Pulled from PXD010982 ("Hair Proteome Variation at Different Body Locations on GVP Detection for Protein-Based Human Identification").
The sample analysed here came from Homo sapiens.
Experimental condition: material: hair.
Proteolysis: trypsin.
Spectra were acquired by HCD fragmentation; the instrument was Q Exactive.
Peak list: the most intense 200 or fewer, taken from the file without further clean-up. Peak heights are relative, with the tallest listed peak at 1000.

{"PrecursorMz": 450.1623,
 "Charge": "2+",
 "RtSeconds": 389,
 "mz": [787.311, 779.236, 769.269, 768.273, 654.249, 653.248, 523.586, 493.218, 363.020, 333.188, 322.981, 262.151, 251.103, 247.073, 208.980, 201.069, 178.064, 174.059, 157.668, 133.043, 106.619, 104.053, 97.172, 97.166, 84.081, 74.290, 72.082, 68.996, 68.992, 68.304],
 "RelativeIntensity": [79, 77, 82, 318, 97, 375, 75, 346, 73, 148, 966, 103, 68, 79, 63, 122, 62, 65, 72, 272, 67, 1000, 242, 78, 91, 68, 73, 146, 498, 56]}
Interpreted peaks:
- 104.053: immonium M
- 133.043: immonium C(cam)
- 247.073: b2
- 262.151: y2
- 333.188: y3
- 493.218: y4
- 653.248: y5
- 654.249: y5+i
- 768.273: y6
Hits:
  MDC[+57.0215]C[+57.0215]ASR: 99%
Calculated mass: 898.3095 Da | Error: +0.6 ppm | Intensity explained: 47% | Cleavages seen: 5 of 6 | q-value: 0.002 | Order not shown by the fragments: S6-R7